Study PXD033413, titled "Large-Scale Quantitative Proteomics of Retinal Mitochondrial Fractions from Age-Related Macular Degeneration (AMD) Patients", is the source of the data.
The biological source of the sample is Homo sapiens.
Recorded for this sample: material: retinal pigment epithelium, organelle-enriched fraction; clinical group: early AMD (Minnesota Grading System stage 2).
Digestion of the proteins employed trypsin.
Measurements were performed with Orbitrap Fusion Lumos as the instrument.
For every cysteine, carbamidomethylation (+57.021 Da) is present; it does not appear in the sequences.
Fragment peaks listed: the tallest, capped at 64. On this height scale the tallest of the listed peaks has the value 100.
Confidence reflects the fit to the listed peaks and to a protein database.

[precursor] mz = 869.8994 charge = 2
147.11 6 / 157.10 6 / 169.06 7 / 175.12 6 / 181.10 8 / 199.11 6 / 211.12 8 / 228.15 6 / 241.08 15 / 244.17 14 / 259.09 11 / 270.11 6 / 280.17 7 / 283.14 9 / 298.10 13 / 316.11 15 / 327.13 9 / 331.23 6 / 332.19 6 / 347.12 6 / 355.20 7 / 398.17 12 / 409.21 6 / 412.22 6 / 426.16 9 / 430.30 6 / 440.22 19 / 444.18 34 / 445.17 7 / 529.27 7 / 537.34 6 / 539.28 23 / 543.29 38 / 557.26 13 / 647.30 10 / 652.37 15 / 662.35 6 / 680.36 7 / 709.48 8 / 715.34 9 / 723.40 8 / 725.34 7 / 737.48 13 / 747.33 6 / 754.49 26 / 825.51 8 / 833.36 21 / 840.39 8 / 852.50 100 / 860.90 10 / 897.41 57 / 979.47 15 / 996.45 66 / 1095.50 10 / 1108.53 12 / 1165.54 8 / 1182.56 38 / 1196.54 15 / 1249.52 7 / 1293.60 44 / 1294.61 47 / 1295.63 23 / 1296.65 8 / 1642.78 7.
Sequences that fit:
1) PSSGDIWVGCHPNGQK - 0.99
Formula: C74H111N23O24S; Calculated mass: 1737.7893 Da; Share of listed intensity explained: 47%; Organism: Homo sapiens; Order taken from the database: P1-D5, G14-Q15
Fragment assignments:
y1	147.11
y3	332.19
y5	543.29
y6	680.36
y7	840.39
y8	897.41
y9	996.45
y10	1182.56
y11	1295.63
b5	444.18
b6	557.26
b11	1196.54
b12	1293.60
b12^2	647.30
y10-NH3	1165.54
b5-H2O	426.16
b7-H2O	725.34
a2	157.10
a6	529.27
parent-H2O^2	860.90
SSGD internal	347.12
b12 13C	1294.61